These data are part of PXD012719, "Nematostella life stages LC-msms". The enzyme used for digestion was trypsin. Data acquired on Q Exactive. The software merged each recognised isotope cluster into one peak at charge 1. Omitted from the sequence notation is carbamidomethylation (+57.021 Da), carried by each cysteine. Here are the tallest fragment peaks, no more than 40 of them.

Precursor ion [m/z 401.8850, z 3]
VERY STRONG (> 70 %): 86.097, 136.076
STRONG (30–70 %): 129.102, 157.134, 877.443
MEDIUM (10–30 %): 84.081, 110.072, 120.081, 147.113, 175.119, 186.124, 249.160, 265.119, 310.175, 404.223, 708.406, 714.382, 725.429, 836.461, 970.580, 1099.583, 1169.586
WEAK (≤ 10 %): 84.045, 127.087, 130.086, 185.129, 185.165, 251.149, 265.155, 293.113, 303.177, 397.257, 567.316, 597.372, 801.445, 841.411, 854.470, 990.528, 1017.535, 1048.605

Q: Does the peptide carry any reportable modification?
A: Modifications to report: none.

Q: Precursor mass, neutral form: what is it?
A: Take the m/z, subtract 1.00728, multiply what remains by 3, and you get 1202.633 Da.

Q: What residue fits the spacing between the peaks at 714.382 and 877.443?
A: Here the gap is 163.061, a match for tyrosine (Y) with its residue mass of 163.063.

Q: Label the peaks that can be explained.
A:
* 147.113 = y_1+
* 310.175 = y_2+
* 567.316 = y_4+
* 714.382 = y_5+
* 877.443 = y_6+
* 990.528 = y_7+
* 129.102 = y_1-H2O+
* 130.086 = y_1-NH3+
* 186.124 = a_2+
* 265.119 = internal-EY-CO
* 293.113 = internal-EY
* 84.045 = imm. E-H2O
* 84.081 = imm. K-NH3
* 86.097 = imm. L/I
* 120.081 = imm. F
* 136.076 = imm. Y

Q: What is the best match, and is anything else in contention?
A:
- NVIYFKEYK (very high, 99%)

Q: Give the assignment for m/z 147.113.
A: m/z 147.113, ion y_1+, the last residue (K), charge 1+.

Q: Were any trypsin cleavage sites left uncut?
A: 1 in total, after K6.

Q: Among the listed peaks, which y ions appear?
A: y1, y2, y4, y5, y6 and y7.

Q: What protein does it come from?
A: 3-keto-disaccharide hydrolase domain-containing protein (NEMVEDRAFT_v1g246689, A7SQ30), residues 372 to 380.